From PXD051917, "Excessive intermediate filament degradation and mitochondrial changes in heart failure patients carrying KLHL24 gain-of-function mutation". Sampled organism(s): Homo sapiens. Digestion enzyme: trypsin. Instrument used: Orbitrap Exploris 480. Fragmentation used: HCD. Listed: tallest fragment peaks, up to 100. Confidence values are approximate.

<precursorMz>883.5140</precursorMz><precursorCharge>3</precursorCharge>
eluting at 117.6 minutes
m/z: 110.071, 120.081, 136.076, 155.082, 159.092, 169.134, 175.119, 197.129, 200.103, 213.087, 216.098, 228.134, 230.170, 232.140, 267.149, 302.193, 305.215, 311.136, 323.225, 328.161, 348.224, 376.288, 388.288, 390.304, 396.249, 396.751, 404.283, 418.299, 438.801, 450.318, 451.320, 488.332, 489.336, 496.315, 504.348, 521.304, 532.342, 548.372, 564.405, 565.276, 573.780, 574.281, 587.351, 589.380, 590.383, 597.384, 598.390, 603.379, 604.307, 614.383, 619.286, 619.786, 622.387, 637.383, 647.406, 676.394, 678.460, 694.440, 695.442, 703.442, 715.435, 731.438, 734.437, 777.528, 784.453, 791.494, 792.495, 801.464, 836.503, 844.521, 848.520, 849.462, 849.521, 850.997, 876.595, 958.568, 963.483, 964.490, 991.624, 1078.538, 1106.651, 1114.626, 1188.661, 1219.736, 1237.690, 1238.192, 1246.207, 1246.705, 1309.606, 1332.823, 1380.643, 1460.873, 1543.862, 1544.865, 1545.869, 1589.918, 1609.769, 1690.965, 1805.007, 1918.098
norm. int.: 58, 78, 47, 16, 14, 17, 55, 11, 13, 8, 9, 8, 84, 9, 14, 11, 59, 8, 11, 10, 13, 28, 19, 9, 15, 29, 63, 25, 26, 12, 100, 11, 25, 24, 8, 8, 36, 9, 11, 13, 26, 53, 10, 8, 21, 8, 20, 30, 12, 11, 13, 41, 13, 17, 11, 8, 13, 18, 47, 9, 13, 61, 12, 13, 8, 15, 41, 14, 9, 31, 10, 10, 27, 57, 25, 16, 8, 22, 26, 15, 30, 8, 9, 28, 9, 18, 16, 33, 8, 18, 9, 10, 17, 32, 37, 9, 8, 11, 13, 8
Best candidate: [TMTpro]-VQAQLNTEQLLDDVVAK[TMTpro]R - almost certain, 99%
PTMs: a TMTpro tag on the N-terminus and a TMTpro tag on K17
Monoisotopic mass: 2647.5154 Da
Mass error: +1.8 ppm
Intensity explained: 31%
Bond coverage: 16 of 17
Protein match: UAP56-interacting factor (FYTTD1, Q96QD9)
Protein positions: 199-216
Species: Homo sapiens
Observed mass: 2647.520 Da
Order not fixed by the main ion series: A16-K17
Assignments:
404.28: b1
731.44: b4
305.22: tag ion
175.12: y1
532.34: b2
844.52: b5
1106.65: y7
603.38: b3
1219.74: y8
376.29: a1
438.80: y5^2
991.62: y6
876.60: y5
496.32: y6^2
1332.82: y9
958.57: b6
777.53: y4
678.46: y3
1805.01: y13
1690.97: y12
1460.87: y10
328.16: QAQ internal
1188.66: b8
1589.92: y11
703.44: a4
1918.10: y14
504.35: a2